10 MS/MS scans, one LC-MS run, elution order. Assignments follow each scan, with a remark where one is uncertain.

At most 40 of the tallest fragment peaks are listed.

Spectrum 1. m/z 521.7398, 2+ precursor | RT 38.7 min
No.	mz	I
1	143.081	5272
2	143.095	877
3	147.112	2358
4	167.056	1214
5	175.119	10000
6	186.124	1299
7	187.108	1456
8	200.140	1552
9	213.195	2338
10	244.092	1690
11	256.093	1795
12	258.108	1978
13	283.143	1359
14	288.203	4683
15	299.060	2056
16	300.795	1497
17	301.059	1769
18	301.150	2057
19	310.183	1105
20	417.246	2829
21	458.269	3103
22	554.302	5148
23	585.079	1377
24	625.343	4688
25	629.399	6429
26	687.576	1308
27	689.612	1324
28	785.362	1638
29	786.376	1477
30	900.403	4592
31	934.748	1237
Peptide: AADC(+57.02)AHELR
Confidence: 99%
Peaks accounted for:
y1+: 175.119
b2+: 143.081
y4+: 554.302
y5+: 625.343
y2+: 288.203
y7+: 900.403
y3+: 417.246
b3+: 258.108
y6+: 785.362

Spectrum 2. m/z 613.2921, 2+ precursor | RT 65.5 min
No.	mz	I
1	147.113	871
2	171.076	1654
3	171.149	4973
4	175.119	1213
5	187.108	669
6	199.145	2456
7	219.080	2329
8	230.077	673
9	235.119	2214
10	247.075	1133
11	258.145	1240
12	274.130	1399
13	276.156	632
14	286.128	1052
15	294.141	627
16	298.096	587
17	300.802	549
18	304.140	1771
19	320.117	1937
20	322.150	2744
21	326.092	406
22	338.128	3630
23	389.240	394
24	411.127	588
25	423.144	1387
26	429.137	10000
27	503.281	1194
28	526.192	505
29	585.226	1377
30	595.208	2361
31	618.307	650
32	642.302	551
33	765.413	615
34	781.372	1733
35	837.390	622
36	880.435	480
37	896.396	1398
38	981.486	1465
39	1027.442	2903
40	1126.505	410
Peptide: VVMDYN(+0.98)NLEK
Confidence: 95%
Peaks accounted for:
a2+: 171.149
y8+: 1027.442
b2+: 199.145
y6+: 781.372
y7+: 896.396
y2-H2O+: 258.145
y4+: 503.281
y1+: 147.113
y5+: 618.307
y2+: 276.156
y9+: 1126.505
y3+: 389.240

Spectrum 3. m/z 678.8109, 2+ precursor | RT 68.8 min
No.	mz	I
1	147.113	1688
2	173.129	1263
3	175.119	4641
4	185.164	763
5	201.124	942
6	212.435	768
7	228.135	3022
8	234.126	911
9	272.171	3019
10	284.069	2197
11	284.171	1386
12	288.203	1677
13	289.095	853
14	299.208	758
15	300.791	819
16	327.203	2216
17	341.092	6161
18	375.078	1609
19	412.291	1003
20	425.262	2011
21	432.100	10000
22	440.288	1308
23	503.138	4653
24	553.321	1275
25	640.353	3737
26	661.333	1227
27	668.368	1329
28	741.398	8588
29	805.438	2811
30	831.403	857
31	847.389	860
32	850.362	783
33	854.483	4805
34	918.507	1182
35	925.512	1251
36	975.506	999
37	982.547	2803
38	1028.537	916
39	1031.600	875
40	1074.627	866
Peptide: C(+39.99)AC(+57.02)GALTSQHIR
Confidence: 75%
Peaks accounted for:
b4+: 432.100
y6+: 741.398
y7+: 854.483
b5+: 503.138
y1+: 175.119
y5+: 640.353
y9+: 982.547
y3+: 425.262
y2+: 288.203
b3+: 375.078
y4+: 553.321
int AC(+57.02)G: 289.095

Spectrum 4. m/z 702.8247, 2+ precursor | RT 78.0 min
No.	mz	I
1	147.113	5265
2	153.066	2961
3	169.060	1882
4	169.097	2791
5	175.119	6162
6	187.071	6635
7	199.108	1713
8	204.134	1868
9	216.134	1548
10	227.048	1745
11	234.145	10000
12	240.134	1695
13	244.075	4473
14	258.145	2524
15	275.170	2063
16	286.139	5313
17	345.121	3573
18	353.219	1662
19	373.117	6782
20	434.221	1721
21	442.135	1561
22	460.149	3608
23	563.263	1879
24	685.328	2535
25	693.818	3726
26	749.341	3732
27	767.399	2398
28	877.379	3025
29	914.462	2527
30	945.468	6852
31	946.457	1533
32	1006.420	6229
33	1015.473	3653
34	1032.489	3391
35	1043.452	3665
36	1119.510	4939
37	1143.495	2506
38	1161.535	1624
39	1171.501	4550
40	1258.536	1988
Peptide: EGVIEC(+57.02)SFVQSK, carrying a sodium ion in place of a proton (+21.982 Da) at an undetermined site
Confidence: 90%
Peaks accounted for:
y2+: 234.145
b2+: 187.071
y8+: 1006.420
b3+: 286.139
y1+: 147.113
y9+: 1119.510
b10+: 1171.501
precursor-H2O++: 693.818
b9+: 1043.452
a3+: 258.145
b11+: 1258.536
b2-H2O+: 169.060
y2-H2O+: 216.134

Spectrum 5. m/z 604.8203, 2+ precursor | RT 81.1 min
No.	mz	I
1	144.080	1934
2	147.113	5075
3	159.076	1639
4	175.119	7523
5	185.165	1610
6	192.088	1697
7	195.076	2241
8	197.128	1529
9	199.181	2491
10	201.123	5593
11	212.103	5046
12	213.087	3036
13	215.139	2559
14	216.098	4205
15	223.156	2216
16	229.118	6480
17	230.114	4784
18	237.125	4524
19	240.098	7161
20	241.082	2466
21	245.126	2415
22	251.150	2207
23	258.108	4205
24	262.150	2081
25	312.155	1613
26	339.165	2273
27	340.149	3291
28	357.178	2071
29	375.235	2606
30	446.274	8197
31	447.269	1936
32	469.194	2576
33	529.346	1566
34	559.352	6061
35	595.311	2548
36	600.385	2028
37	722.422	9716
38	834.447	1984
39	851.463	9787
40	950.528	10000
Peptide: QEVEYIALSR with an M+1 precursor
Confidence: 99%
Peaks accounted for:
y8+: 950.528
y7+: 851.463
y6+: 722.422
y4+: 446.274
y1+: 175.119
b2-H2O+: 240.098
int EV: 229.118
y5+: 559.352
int LS: 201.123
a2+: 230.114
b2+: 258.108
b3-NH3+: 340.149
y3+: 375.235
b4-NH3+: 469.194
precursor-H2O++: 595.311
b2-NH3+: 241.082
y2-NH3+: 245.126
b3-H2O+: 339.165
y2+: 262.150
b3+: 357.178
y7-NH3+: 834.447

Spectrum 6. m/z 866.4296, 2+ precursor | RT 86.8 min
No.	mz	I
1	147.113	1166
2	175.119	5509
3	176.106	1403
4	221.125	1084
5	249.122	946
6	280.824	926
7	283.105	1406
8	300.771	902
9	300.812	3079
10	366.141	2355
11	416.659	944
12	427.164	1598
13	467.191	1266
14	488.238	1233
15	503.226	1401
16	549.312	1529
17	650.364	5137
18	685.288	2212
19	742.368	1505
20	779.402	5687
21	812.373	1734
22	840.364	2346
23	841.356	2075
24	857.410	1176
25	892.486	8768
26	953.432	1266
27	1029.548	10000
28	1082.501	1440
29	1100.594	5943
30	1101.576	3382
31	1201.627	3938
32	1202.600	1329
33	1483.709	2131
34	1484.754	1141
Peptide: FTGD(-18.01)GATAHLETGGFIR
Confidence: 85%
Peaks accounted for:
y9+: 1029.548
y8+: 892.486
y10+: 1100.594
y7+: 779.402
y1+: 175.119
y6+: 650.364
y11+: 1201.627
b9+: 840.364
b8-H2O+: 685.288
y15+: 1483.709
a9+: 812.373
y5+: 549.312
y15++: 742.368
b11+: 1082.501
int GD(-18.01)GA: 283.105
b10+: 953.432
precursor-H2O++: 857.410
a2+: 221.125
b2+: 249.122

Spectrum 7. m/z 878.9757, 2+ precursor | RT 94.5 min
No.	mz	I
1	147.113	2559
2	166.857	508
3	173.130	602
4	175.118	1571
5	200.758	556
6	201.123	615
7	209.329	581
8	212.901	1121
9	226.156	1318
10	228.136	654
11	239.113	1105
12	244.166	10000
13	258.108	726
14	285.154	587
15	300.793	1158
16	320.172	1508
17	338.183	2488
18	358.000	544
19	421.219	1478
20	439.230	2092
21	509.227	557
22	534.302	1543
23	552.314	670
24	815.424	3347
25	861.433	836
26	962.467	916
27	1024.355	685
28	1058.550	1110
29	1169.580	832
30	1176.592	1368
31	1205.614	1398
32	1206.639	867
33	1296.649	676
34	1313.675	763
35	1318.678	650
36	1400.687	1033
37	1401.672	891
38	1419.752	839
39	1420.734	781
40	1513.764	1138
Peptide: SIHTLFGDK(+57.02)LC(+57.02)AIPK
Confidence: 70%
Peaks accounted for:
y2+: 244.166
y1+: 147.113
b3+: 338.183
b4+: 439.230
b5-H2O+: 534.302
b3-H2O+: 320.172
b4-H2O+: 421.219
y2-H2O+: 226.156
b13+: 1513.764
y9+: 1058.550
int HT: 239.113
b12+: 1400.687
y12+: 1419.752
b5+: 552.314
b2+: 201.123
a2+: 173.130

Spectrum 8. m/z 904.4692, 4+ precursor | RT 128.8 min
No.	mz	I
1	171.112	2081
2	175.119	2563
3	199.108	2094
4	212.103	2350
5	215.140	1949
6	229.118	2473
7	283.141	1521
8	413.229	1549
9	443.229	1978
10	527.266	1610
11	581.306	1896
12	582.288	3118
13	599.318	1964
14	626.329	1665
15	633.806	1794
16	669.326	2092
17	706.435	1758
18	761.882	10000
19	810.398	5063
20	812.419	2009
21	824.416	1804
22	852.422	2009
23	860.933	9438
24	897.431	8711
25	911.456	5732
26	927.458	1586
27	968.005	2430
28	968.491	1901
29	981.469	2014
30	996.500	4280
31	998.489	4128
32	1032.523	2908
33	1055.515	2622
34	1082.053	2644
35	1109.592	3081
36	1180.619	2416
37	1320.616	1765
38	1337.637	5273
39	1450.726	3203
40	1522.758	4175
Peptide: GTGNLGVQEAAGPGGALVELTPTPGGMALVSPYHTHR with an M+2 precursor
Confidence: 90%
Peaks accounted for:
y14++: 761.882
y16++: 860.933
y7+: 897.431
y17++: 911.456
b16+: 1337.637
y6+: 810.398
y8+: 996.500
y14+: 1522.758
b11+: 998.489
b17+: 1450.726
b7-NH3+: 582.288
y9+: 1109.592
y19++: 1032.523
y20++: 1082.053
b12+: 1055.515
y1+: 175.119
int VE: 229.118
y18++: 968.005
y10+: 1180.619
int GPG: 212.103
int TP: 199.108
int LG: 171.112
b11-NH3+: 981.469
y15++: 812.419
y16-NH3++: 852.422
b5+: 443.229
b7+: 599.318
int LT: 215.140
b7-H2O+: 581.306
b16-NH3+: 1320.616
int PGGMAL: 527.266
b10+: 927.458
y3+: 413.229
int AGPG: 283.141

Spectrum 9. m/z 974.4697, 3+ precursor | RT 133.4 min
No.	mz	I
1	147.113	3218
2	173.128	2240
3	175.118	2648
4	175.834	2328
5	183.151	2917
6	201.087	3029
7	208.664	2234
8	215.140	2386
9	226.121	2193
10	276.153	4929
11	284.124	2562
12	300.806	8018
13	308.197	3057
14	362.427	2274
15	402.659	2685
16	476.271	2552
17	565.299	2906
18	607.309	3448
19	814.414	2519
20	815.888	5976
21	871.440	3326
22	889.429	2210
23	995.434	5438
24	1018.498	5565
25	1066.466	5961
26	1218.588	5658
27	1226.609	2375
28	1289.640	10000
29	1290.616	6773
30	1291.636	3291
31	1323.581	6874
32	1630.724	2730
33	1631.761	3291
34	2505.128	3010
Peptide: KEELEELFAEAPPLGAEAGDTDMSIEK with an M+2 precursor
Confidence: 90%
Peaks accounted for:
b11+: 1289.640
y13+: 1323.581
y16++: 815.888
y10+: 1066.466
b10+: 1218.588
b8+: 1018.498
y9+: 995.434
y2+: 276.153
y5+: 607.309
b7+: 871.440
y1+: 147.113
int PPL: 308.197
int AE: 201.087
int PPLGAE: 565.299
y4+: 476.271

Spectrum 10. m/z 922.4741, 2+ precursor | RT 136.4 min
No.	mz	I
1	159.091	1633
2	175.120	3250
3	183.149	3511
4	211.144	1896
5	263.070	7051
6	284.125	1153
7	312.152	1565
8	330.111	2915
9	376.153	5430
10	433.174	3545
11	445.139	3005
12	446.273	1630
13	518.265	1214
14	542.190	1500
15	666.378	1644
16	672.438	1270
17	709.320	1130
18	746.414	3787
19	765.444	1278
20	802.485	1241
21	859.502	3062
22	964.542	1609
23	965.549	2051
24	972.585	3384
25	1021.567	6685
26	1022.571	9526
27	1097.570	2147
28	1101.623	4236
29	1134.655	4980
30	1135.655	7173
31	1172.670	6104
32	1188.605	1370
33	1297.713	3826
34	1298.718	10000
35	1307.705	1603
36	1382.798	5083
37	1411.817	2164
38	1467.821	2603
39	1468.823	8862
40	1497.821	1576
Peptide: no peptide assigned

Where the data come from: The sample was taken from Rattus norvegicus. Sample conditions: strain: Sprague-Dawley; material: liver; treatment: disulfiram; dose: 100 mg/kg body weight; medium: standard diet; time: 12 weeks. Digest: trypsin. Instrument used: Q Exactive. Fragmentation used: HCD.